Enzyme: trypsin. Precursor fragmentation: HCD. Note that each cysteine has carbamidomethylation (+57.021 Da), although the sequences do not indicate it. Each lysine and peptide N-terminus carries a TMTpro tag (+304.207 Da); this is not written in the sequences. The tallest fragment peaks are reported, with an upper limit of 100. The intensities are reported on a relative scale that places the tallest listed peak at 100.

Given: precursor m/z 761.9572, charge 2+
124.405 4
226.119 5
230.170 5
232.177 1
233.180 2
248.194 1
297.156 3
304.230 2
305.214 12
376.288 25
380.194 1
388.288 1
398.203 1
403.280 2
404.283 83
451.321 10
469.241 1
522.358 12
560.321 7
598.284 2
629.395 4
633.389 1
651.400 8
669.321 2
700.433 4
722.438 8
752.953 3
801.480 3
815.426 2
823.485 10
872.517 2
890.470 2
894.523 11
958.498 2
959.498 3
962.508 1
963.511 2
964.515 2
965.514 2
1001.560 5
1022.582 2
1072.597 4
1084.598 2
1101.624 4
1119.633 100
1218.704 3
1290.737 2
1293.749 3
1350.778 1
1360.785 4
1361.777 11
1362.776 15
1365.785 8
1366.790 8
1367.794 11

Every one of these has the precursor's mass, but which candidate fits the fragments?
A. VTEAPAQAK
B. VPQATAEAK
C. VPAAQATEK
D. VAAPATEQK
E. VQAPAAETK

(B)
Looking at matched b and y ions, we get 7 for A, 16 for B, 6 for C, 5 for D and 7 for E.

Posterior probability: 0.99
Ion assignments:
y1: 451.321
y2: 522.358
y3: 651.400
y4: 722.438
y5: 823.485
y6: 894.523
y7: 1022.582
y8: 1119.633
y8++: 560.321
b1: 404.283
b3: 629.395
b4: 700.433
b5: 801.480
b6: 872.517
b7: 1001.560
b8: 1072.597
y3-H2O: 633.389
y8-H2O: 1101.624
a1: 376.288
precursor-H2O++: 752.953
internal PQ: 226.119
internal PQA: 297.156
internal PQAT: 398.203
internal PQATA: 469.241
internal PQATAE: 598.284
whole tag: 305.214